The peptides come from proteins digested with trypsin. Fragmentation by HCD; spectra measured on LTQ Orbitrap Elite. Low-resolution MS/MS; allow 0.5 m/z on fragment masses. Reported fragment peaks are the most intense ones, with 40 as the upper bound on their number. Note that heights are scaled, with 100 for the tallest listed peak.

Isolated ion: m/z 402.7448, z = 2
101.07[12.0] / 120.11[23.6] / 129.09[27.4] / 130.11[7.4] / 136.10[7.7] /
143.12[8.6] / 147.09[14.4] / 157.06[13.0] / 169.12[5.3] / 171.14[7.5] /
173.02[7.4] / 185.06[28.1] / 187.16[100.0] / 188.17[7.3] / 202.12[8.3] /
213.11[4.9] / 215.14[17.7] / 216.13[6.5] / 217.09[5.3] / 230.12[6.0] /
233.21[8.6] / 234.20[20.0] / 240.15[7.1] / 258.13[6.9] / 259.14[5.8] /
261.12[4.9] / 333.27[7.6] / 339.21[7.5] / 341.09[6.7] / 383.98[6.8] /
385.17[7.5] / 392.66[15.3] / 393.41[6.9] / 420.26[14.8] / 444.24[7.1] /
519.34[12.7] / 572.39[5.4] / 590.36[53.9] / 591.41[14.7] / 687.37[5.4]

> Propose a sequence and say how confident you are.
{"TLAVSVSK": "very high, 99%"}

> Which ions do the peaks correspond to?
129.09 is y1-H2O | 147.09 is y1 | 187.16 is a2 | 215.14 is b2 | 234.20 is y2 | 258.13 is a3 | 333.27 is y3 | 385.17 is b4 | 420.26 is y4 | 444.24 is a5 | 519.34 is y5 | 572.39 is y6-H2O | 590.36 is y6 | 591.41 is y6 13C

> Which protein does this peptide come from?
Uncharacterized protein (Ccel_3465, B8I290, Ruminiclostridium cellulolyticum), residues 96 to 103.

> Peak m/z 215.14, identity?
That peak, m/z 215.14, is b2: the first 2 residues (TL), charge 1+.

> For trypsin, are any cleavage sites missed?
Missed sites: 0.